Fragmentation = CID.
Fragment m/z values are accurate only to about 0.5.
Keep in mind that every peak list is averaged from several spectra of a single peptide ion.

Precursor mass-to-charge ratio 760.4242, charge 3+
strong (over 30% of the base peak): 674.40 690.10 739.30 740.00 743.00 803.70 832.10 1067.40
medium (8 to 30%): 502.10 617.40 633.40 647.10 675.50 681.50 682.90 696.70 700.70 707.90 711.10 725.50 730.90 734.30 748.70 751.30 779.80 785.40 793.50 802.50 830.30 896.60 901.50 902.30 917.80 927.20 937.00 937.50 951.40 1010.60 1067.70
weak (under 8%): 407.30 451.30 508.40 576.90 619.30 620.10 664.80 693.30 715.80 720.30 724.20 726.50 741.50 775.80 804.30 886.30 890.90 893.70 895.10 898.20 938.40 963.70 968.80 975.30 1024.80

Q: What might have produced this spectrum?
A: EANIVSHIC[+57.0215]QILVQGPIFLK 99%

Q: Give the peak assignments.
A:
407.30: y3
451.30: y8(2+)
576.90: b10(2+)
617.40: y5
633.40: b11(2+)
674.40: y6
675.50: y6 iso1
690.10: b12(2+)
734.30: b7-NH3
739.30: b13(2+)
751.30: b7
785.40: y7-NH3
802.50: y7
803.70: b14(2+)
832.10: b15(2+)
901.50: y8
937.50: b17(2+)
1010.60: b18(2+)
1067.40: b19(2+)